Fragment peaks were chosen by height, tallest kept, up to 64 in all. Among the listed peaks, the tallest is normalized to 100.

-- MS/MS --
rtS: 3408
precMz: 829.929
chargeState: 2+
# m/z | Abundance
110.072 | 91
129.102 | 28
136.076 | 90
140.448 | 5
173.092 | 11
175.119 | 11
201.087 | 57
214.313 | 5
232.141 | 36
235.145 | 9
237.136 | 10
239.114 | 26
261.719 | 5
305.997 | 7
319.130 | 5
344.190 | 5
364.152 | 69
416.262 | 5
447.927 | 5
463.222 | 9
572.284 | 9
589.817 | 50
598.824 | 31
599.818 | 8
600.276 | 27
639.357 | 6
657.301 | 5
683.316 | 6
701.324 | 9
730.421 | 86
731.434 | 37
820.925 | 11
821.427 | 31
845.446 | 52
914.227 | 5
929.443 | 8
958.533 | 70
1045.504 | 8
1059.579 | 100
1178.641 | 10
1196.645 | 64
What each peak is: y1 +R 175.119, y2 +G 232.141, y4 +AI 416.262, y8 730.421, y9 +N[+0.9840] 845.446, y10 +L 958.533, y11 +T 1059.579, y12 +H 1196.645, y12²⁺ 598.824, b2 +AE 201.087, b3 +Y 364.152, b4 +V 463.222, b5 +H 600.276, b6 +T 701.324, b8 +LN[+0.9840] 929.443, y12-H2O 1178.641, y12-H2O²⁺ 589.817, y13-H2O²⁺ 639.357, b6-H2O 683.316, a2 173.092, a5 572.284, precursor-H2O²⁺ 820.925, precursor-NH3²⁺ 821.427, int VH 237.136, int HT 239.114, immonium H 110.072, immonium Y 136.076
Assignment: AEYVHTLN[+0.9840]GSGLAIGR [0.99]
Modifications: deamidation on N8
Formula: C72H115N21O24
Calculated mass: 1657.8424 Da
Explained intensity: 88%
Cleavages seen: 10 of 15
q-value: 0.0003
Neutral mass: 1657.843 Da

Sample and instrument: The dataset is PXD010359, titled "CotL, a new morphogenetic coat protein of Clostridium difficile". The material is from Clostridioides difficile 630. Experimental condition: strain: 630; material: spores; extract: total spore proteins, urea 8 M. Protein digestion was performed with trypsin. Fragment spectra were generated by HCD and measured on Q Exactive HF.